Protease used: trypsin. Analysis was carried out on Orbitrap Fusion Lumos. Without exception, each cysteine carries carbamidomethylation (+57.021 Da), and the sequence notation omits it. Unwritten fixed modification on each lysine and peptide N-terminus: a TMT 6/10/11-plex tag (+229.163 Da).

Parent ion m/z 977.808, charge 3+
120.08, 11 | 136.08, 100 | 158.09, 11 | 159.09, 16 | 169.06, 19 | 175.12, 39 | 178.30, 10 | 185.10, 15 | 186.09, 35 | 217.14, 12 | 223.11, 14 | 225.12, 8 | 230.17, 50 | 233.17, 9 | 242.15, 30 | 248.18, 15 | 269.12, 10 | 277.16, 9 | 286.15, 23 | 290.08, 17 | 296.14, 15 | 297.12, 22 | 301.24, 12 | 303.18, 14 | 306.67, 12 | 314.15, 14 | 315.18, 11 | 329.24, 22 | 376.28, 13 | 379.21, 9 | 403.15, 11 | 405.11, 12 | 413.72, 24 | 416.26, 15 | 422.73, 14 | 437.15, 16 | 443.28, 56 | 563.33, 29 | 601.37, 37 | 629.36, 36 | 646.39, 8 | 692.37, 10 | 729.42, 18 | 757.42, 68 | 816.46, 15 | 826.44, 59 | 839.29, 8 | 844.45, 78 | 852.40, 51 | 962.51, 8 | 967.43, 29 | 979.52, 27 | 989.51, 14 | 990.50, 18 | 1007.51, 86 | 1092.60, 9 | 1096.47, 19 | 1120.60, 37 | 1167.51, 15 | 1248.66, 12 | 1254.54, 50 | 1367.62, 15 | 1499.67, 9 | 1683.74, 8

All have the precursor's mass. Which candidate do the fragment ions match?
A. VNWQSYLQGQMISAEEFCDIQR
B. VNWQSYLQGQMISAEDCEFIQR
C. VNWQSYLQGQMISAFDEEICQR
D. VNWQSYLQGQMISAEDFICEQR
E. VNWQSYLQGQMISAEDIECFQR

B. The matched b and y ions number 17 for A, 20 for B, 15 for C, 17 for D and 17 for E.

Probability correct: 99%
Interpreted peaks: 120.08 is Imm-F, 136.08 is Imm-Y, 158.09 is y1-NH3, 159.09 is Imm-W, 175.12 is y1, 186.09 is int. QG, 230.17 is cleaved tag, 242.15 is int. LQ, 277.16 is int. YL, 286.15 is y2-NH3, 290.08 is int. CE, 301.24 is a1, 303.18 is y2, 314.15 is int. QGQ, 329.24 is b1, 403.15 is int. SAED, 405.11 is int. EDC, 416.26 is y3, 437.15 is int. CEF, 443.28 is b2, 563.33 is y4, 601.37 is a3, 629.36 is b3, 692.37 is y5, 729.42 is a4, 757.42 is b4, 816.46 is a5, 826.44 is b5-H2O, 844.45 is b5, 852.40 is y6, 967.43 is y7, 979.52 is a6, 989.51 is b6-H2O, 1007.51 is b6, 1092.60 is a7, 1096.47 is y8, 1120.60 is b7, 1167.51 is y9, 1248.66 is b8, 1254.54 is y10, 1367.62 is y11, 1683.74 is y14